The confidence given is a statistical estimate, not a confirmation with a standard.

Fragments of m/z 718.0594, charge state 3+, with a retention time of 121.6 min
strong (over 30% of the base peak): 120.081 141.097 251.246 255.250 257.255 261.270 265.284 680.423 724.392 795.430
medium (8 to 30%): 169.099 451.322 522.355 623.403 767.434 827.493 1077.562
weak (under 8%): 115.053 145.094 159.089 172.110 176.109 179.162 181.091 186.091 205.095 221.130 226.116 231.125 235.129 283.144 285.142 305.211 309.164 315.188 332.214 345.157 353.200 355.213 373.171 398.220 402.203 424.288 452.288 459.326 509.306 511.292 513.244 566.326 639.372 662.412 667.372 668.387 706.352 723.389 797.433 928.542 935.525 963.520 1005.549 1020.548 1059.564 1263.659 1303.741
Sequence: (tmtpro)-FGGTGAPAGGFTFGTAK(tmtpro)
Certainty: 0.99
Next best: none
Mods: a TMTpro tag on the N-terminus and a TMTpro tag on K17
Chemical formula: C87[13C]14H152N20[15N]4O27
Monoisotopic mass: 2151.1610 Da
Precursor mass error: -2.1 ppm
Bond coverage: 15 of 16
Species: Cricetulus griseus
Cleavage: one end was not made by the enzyme
Labelled peaks: 120.081 (F immonium), 226.116 (internal GAP), 305.211 (whole tag), 424.288 (a1), 451.322 (y1), 452.288 (b1), 509.306 (b2), 522.355 (y2), 566.326 (b3), 623.403 (y3), 662.412 (y4-H2O), 667.372 (b4), 680.423 (y4), 724.392 (b5), 767.434 (a6), 795.430 (b6), 827.493 (y5), 928.542 (y6), 935.525 (a8), 963.520 (b8), 1020.548 (b9), 1059.564 (b10-H2O), 1077.562 (b10)

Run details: Species: Cricetulus griseus. Conditions of this sample: run type: fraction series; strain: CHO-K1 GS; material: cells; extract: tryptic peptides, high pH reversed-phase fraction; fraction: fraction 4. enzyme=trypsin. Mass spectrometer used: timsTOF Pro.